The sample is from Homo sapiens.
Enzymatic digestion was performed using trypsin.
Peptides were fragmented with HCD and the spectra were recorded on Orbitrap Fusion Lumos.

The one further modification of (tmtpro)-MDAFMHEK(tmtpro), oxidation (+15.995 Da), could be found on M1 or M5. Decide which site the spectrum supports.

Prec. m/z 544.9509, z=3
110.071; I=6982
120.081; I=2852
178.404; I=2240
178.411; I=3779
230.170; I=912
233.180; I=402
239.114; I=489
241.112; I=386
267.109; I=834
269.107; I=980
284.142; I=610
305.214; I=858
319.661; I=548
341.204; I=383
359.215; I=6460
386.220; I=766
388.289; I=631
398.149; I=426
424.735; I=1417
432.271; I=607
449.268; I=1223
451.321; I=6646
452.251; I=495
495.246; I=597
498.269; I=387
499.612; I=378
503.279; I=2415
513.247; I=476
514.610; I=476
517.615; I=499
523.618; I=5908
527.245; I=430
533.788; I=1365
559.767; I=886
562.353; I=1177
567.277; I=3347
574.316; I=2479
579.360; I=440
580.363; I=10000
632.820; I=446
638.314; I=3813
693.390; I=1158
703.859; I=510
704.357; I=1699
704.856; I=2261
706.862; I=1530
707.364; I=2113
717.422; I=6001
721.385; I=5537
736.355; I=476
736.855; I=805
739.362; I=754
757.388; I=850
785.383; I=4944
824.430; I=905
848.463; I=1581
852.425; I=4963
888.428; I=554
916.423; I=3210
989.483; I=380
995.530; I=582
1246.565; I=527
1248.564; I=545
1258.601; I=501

The site is M1: (tmtpro)-M(ox)DAFMHEK(tmtpro). b2 at 567.277, b3 at 638.314 and b4 at 785.383 can be matched with the modification on M1, but not with it on M5.

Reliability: 99%
Identified fragments:
110.071  imm H
120.081  imm F
239.114  int(HE-CO)
241.112  int(MH-CO)
267.109  int(HE)
269.107  int(MH)
305.214  whole tag
359.215  y3(2+)
398.149  int(MHE)
424.735  y4(2+)
451.321  y1
452.251  b1
498.269  y5(2+)
503.279  b2-CH4SO
523.618  p-CH4SO(3+)
527.245  b6(2+)
533.788  y6(2+)
562.353  y2-H2O
567.277  b2
574.316  b3-CH4SO
580.363  y2
638.314  b3
717.422  y3
721.385  b4-CH4SO
757.388  a4
785.383  b4
848.463  y4
852.425  b5-CH4SO
888.428  a5
916.423  b5
989.483  b6-CH4SO
995.530  y5